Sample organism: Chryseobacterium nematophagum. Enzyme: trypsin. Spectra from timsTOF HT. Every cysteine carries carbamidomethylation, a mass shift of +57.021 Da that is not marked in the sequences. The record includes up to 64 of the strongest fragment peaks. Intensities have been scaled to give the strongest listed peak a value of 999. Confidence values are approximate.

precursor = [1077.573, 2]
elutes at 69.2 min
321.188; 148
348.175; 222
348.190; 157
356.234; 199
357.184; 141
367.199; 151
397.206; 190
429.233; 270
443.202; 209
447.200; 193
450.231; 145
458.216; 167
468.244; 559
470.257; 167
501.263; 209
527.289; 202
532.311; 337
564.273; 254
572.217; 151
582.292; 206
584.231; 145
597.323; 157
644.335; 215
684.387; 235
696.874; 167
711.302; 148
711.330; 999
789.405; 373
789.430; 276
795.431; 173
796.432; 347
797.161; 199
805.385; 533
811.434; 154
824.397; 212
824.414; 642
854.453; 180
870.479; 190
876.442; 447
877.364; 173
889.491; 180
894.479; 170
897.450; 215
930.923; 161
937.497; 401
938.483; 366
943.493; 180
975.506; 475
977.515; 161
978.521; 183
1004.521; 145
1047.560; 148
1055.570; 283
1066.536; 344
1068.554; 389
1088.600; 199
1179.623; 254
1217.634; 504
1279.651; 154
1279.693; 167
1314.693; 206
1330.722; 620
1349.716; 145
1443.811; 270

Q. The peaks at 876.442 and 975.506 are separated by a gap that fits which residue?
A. The gap is 99.064, which matches valine (V), residue mass 99.068.

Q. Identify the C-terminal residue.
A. S (serine).

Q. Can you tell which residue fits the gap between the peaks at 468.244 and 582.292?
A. The separation is 114.048, consistent with asparagine (N) at residue mass 114.043.

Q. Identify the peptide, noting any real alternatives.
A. [-17.0265]-QAAITNEILEIVSGAEALKNS
Reliability: almost certain, 99%

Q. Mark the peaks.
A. 348.190 [y3]; 367.199 [b4]; 429.233 [internal EIVS]; 450.231 [b5-18]; 468.244 [b5]; 470.257 [internal NEIL]; 532.311 [y5]; 564.273 [b6-18]; 582.292 [b6]; 644.335 [y6-17]; 711.330 [b7]; 789.405 [y8]; 824.414 [b8]; 876.442 [y9]; 894.479 [y17^2+]; 937.497 [b9]; 975.506 [y10]; 977.515 [y19-18^2+]; 1066.536 [b10]; 1068.554 [parent-18^2+]; 1088.600 [y11]; 1179.623 [b11]; 1217.634 [y12]; 1330.722 [y13]; 1443.811 [y14]

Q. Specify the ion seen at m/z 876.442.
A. Assignment for m/z 876.442: y9, i.e. the last 9 residues (SGAEALKNS), charge 1+.

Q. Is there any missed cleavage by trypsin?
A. missed=1; after K19.

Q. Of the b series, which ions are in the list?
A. b4, b5, b6, b7, b8, b9, b10 and b11.